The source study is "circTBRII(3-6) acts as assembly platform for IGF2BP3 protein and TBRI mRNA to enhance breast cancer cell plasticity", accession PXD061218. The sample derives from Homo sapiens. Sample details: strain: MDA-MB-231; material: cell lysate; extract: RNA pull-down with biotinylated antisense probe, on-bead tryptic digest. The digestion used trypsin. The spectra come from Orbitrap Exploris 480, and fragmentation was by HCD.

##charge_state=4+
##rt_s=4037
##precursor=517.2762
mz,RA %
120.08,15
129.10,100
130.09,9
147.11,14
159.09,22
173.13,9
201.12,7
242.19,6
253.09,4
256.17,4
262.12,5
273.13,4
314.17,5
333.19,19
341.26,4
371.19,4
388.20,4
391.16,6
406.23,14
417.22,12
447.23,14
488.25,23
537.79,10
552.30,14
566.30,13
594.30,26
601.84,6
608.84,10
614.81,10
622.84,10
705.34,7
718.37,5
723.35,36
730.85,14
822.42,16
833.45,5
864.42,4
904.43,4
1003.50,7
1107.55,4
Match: IKVTHDHKDGIVEFNWK
Est. probability: 99%
Modified residues: none | Explained intensity: 75% | Backbone bonds with an ion: 11 of 16 | Protein: DNA topoisomerase 3-alpha (TOP3A, Q13472) | Residues: 270-286 | Species: Homo sapiens | Stretches of unproven order: I1-K2, T4-K8
Annotation: {"imm(F)": 120.08, "y1-H2O": 129.10, "y1-NH3": 130.09, "y1": 147.11, "imm(W)": 159.09, "int. VT-CO": 173.13, "int. VT": 201.12, "b2": 242.19, "int. HD": 253.09, "int. FN": 262.12, "y2": 333.19, "b3": 341.26, "int. EFN": 391.16, "y3": 447.23, "y8-NH3^2": 488.25, "b9^2": 537.79, "b10^2": 566.30, "y4": 594.30, "b11^2": 622.84, "y5-H2O": 705.34, "y5": 723.35, "y6": 822.42, "y9": 1107.55}